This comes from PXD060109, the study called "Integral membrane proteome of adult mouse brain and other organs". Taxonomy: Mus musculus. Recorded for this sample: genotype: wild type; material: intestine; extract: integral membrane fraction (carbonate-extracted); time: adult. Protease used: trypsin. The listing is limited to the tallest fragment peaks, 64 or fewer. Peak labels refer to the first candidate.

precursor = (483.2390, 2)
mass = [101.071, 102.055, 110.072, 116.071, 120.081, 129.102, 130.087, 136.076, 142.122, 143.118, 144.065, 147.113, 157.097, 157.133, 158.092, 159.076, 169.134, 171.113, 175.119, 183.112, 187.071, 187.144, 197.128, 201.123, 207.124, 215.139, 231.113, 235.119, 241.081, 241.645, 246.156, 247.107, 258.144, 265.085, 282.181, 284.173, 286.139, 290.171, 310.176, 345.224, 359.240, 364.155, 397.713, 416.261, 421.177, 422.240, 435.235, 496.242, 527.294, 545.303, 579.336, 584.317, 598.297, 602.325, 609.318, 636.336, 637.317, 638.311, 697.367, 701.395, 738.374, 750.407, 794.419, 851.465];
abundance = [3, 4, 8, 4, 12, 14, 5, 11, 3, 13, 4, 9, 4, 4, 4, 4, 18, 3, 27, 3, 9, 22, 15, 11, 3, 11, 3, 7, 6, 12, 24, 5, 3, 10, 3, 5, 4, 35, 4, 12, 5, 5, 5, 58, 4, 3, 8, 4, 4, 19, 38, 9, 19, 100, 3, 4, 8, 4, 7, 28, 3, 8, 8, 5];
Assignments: 175.119 (y1), 246.156 (y2), 359.240 (y3), 416.261 (y4), 545.303 (y5), 602.325 (y6), 701.395 (y7), 265.085 (b2), 364.155 (b3), 421.177 (b4), 158.092 (y1-NH3), 527.294 (y5-H2O), 584.317 (y6-H2O), 129.102 (int(VG-CO)), 143.118 (int(GL-CO)), 157.097 (int(VG)), 159.076 (int(GE-CO)), 171.113 (int(GL)), 187.071 (int(GE)), 286.139 (int(VGE)), 102.055 (Imm-E)
Suggested sequence: IC[Trioxidation]VGEGLAR (90%)
Modifications: trioxidation on C2 | Bond coverage: 7 of 8 | Observed mass: 964.463 Da